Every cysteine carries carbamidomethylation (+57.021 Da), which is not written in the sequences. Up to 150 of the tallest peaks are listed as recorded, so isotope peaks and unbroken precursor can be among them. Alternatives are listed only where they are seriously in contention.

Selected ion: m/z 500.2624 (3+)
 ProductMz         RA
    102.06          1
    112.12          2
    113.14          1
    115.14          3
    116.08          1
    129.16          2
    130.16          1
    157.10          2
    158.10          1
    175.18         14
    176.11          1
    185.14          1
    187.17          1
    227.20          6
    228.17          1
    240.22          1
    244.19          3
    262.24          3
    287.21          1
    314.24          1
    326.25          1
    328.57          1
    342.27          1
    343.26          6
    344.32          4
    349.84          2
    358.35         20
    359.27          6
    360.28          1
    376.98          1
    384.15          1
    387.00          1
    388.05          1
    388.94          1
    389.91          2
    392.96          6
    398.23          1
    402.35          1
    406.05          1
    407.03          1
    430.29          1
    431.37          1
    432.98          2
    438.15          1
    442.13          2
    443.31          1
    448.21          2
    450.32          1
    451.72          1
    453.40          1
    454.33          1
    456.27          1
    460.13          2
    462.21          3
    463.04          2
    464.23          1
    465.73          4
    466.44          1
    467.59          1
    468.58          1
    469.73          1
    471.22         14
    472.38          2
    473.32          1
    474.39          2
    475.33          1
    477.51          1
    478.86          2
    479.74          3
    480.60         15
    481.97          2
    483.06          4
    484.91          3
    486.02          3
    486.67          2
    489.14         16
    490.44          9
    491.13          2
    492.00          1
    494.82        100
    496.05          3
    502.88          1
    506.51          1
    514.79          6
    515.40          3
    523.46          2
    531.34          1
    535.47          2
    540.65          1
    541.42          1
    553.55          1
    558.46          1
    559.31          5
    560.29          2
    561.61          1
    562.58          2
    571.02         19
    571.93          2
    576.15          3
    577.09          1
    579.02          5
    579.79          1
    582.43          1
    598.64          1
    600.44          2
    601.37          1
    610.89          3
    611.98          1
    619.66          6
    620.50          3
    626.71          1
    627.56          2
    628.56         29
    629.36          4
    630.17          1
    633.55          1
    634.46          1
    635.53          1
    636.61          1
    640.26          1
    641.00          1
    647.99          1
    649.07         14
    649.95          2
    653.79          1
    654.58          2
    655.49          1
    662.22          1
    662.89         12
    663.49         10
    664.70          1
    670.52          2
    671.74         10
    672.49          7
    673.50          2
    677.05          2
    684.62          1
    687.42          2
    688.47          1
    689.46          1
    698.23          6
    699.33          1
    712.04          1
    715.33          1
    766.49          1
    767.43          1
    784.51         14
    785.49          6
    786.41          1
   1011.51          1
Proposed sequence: SRDAERPSEKPAR [99%]
Chemical formula: C60H103N23O22
Theoretical neutral mass: 1497.7648 Da
Matched intensity: 31%
Bonds covered: 9 of 12
Taxon: Toxoplasma gondii
Residues whose order the peaks leave open: S1-R2, A4-E5, P7-S8
Annotation: 175.18 = y1, 227.20 = b2-NH3, 244.19 = b2, 343.26 = y3, 358.35 = b6 2+, 392.96 = y7 2+, 471.22 = y4 or y8 2+, 514.79 = b9 2+, 559.31 = b5, 560.29 = b5 iso1, 571.02 = y10 2+, 579.02 = b10 2+, 600.44 = y5, 601.37 = y5 iso1, 627.56 = b11 2+, 628.56 = y11 2+, 662.89 = b12 2+, 784.51 = y7, 785.49 = y7 iso1

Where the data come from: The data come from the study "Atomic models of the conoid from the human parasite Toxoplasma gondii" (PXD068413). Organism(s): Toxoplasma gondii. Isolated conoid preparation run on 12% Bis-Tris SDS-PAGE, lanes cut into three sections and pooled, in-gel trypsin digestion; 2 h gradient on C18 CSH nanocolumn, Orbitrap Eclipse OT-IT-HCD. Enzyme: trypsin. For these measurements the instrument was Orbitrap Eclipse. Fragments were measured at unit resolution, so match them within 0.5 m/z.